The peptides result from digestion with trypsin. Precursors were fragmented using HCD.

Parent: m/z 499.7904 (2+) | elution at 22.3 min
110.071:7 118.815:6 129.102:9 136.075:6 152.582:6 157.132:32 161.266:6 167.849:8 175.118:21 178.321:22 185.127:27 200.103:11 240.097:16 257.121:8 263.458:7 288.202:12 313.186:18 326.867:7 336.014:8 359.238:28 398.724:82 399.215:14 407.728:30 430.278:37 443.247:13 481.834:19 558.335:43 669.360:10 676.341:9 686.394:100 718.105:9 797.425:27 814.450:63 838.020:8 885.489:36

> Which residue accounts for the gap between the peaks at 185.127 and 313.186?
The gap equals 128.059 and corresponds to glutamine (Q), which has a residue mass of 128.059.

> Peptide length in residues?
9 residues.

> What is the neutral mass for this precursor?
By the relation M = (m/z − 1.00728) × 2, M is 997.566 Da.

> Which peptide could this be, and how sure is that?
  LAQQQAALR, probability 99%

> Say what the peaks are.
  157.132 a2
  175.118 y1
  185.127 b2
  200.103 internal AQ
  257.121 internal QQ
  288.202 y2
  313.186 b3
  359.238 y3
  399.215 y7-NH3(2+)
  407.728 y7(2+)
  430.278 y4
  443.247 y8(2+)
  558.335 y5
  669.360 y6-NH3
  686.394 y6
  797.425 y7-NH3
  814.450 y7
  885.489 y8

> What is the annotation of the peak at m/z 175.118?
m/z 175.118 is identified as y1, representing the last residue (R), charge 1+.

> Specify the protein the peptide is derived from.
Enhancer of polycomb-like protein (Rt10032_c07g3113, A0A511KGP7, Rhodotorula toruloides), residues 694 to 702 (not unique: other genes encoding it, 2).

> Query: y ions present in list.
y1, y2, y3, y4, y5, y6, y7 and y8.

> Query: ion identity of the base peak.
The peak at m/z 686.394 comes from y6, that is, the last 6 residues (QQAALR), charge 1+.